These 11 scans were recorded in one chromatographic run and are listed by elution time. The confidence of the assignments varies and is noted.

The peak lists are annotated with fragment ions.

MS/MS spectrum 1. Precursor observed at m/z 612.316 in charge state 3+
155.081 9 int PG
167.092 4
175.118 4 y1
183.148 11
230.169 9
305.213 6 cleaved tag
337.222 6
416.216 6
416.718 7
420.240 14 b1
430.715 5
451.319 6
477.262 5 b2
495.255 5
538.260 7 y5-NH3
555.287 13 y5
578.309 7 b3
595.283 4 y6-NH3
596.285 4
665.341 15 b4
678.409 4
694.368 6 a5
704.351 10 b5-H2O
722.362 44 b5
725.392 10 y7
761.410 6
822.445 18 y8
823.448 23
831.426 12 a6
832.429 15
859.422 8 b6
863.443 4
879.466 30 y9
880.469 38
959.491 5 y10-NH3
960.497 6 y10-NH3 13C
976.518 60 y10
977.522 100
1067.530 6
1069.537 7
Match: (+304.21)-DGTSGHPGPIGPP(+15.99)GP(+15.99)R
How sure: 35%
Other candidates: (+304.21)-DGTSGHPGPIGP(+15.99)P(+15.99)GPR (35%)
Neutral mass: 1833.926 Da

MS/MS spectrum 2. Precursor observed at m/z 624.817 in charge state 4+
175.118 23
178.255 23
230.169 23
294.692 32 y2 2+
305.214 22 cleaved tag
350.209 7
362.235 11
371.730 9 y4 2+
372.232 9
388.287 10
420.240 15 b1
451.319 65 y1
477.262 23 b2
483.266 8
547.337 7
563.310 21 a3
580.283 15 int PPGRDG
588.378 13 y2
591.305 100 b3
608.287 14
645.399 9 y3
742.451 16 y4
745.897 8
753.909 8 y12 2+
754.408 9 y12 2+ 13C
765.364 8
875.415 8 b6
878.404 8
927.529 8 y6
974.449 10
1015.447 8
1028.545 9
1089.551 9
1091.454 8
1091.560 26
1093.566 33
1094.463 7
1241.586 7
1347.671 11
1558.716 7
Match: (+304.21)-DGNP(+15.99)GNDGPPGRDGQPGHK(+304.21)
How sure: 65%
Other candidates: (+304.21)-DGNPGNDGPP(+15.99)GRDGQPGHK(+304.21) (5%)
Neutral mass: 2495.239 Da

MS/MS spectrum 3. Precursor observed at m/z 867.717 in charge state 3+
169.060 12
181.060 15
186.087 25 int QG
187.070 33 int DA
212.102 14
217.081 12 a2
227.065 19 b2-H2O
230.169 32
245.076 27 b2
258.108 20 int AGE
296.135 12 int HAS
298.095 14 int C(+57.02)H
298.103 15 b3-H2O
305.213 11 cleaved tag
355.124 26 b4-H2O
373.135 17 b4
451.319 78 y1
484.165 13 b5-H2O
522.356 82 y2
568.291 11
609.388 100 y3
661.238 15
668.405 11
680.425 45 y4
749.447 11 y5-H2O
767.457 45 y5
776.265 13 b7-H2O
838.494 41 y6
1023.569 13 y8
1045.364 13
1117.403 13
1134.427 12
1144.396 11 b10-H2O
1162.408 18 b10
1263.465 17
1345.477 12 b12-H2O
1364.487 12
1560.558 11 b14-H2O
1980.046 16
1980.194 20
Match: EDAGEYEC(+57.02)HASNSQGQASASAK(+304.21)
How sure: 90%
Modified residues: carbamidomethylation on C8 and a TMTpro tag on K22 | Matched intensity: 77% | Cleavages seen: 10 of 21 | Neutral mass: 2600.129 Da

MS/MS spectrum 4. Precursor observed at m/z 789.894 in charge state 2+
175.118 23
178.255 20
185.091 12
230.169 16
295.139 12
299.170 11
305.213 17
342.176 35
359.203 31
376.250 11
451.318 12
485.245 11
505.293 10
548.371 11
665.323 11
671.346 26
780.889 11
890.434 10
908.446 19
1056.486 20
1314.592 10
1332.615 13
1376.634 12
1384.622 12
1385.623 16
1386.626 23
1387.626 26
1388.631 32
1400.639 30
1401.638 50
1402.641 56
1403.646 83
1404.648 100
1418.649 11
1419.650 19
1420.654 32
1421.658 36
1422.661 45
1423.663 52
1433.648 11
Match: unidentified
Neutral mass: 1577.773 Da

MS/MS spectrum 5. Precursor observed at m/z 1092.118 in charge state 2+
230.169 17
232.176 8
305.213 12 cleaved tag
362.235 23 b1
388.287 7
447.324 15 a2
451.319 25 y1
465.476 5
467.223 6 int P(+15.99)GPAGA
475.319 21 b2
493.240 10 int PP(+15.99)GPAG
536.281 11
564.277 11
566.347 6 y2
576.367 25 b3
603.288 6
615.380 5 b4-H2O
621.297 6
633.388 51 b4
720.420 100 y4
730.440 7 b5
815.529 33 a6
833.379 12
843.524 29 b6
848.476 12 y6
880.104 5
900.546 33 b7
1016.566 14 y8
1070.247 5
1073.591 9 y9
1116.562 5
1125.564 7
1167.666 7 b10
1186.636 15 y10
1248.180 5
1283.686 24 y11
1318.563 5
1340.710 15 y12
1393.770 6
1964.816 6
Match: (+304.21)-GLTGPIGPP(+15.99)GPAGAPGDK(+304.21)
How sure: 75%
Neutral mass: 2182.221 Da

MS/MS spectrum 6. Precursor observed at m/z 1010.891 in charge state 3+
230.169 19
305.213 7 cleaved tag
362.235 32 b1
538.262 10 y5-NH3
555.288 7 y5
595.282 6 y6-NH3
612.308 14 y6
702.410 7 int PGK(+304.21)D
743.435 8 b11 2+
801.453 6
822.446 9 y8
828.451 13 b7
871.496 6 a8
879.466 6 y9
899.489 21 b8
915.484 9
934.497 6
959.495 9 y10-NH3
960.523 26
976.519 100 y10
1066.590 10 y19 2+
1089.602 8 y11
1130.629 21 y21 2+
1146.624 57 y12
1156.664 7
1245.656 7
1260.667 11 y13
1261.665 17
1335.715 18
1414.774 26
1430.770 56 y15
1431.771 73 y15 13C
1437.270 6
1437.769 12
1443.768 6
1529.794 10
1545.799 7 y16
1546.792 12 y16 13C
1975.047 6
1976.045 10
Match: (+304.21)-GPPGSAGAPGK(+304.21)DGLNGLPGPIGP(+15.99)P(+15.99)GPR
How sure: 35%
Other candidates: (+304.21)-GPPGSAGAPGK(+304.21)DGLNGLPGPIGPP(+15.99)GP(+15.99)R (35%)
Neutral mass: 3029.651 Da

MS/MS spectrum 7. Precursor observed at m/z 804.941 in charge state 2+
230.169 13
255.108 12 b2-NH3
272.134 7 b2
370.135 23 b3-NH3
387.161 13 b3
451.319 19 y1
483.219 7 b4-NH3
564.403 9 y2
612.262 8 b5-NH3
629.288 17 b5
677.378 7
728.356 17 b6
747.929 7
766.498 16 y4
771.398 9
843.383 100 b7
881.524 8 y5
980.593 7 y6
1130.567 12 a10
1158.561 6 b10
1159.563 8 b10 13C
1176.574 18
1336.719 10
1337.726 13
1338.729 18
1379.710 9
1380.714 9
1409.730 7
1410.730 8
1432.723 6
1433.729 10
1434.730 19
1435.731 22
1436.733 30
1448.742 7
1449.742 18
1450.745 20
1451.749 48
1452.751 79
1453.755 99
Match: DRDLEVDTTLK(+304.21)
How sure: 99%
Modified residues: a TMTpro tag on K11 | Matched intensity: 37% | Cleavages seen: 7 of 10 | Neutral mass: 1607.867 Da

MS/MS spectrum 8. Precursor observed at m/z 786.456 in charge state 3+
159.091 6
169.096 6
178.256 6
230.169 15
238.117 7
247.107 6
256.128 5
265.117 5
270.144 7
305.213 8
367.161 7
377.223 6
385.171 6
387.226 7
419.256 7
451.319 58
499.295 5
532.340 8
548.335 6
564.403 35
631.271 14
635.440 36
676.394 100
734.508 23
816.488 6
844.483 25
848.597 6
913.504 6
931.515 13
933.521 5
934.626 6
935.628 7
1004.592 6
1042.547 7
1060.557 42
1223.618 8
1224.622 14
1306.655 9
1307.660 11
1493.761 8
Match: no confident match
Neutral mass: 2356.346 Da

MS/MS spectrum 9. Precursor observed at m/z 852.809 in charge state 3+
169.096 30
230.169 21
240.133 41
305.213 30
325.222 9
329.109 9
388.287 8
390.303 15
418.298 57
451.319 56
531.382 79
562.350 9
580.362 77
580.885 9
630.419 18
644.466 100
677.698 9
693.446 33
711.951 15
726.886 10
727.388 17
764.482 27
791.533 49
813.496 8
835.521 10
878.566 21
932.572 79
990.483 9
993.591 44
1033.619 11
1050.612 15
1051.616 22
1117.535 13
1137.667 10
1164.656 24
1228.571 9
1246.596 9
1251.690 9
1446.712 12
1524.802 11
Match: not identified
Neutral mass: 2555.405 Da

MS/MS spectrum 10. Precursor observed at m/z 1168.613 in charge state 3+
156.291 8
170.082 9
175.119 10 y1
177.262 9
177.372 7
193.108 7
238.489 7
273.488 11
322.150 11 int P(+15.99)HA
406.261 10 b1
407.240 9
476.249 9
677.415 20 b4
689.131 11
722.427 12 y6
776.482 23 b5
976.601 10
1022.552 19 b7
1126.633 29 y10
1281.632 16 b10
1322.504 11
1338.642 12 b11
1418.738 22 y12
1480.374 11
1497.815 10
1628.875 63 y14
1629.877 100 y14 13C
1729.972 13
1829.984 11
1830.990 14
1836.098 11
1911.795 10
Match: (+304.21)-TTGIVMDSGDGVTHTVPIYEGYALP(+15.99)HAILR
How sure: 20%
Other candidates: (+304.21)-TTGIVMDSGDGVTHTVPIYEGYALPH(+15.99)AILR (15%)
Neutral mass: 3502.817 Da

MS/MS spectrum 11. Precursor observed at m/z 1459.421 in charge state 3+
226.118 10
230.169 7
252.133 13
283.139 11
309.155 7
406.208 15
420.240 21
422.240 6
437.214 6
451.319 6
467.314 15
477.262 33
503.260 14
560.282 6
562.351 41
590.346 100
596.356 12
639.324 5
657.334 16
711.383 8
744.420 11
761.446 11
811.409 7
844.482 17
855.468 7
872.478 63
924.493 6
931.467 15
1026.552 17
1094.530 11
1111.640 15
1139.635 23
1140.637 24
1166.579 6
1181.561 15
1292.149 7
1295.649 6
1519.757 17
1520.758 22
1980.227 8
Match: no confident match
Neutral mass: 4375.241 Da

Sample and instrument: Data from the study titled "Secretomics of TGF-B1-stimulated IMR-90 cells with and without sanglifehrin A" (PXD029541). Organism of origin: Homo sapiens. The study asks whether the natural product sanglifehrin A, which targets the collagen chaperone cyclophilin B, reduces collagen secretion by activated myofibroblasts. The secreted proteins of TGF-beta1-stimulated IMR-90 lung fibroblasts, with and without sanglifehrin A, were profiled by TMT-labelled quantitative proteomics. Each run holds a fraction of one multiplexed pool. The enzyme used for digestion was trypsin.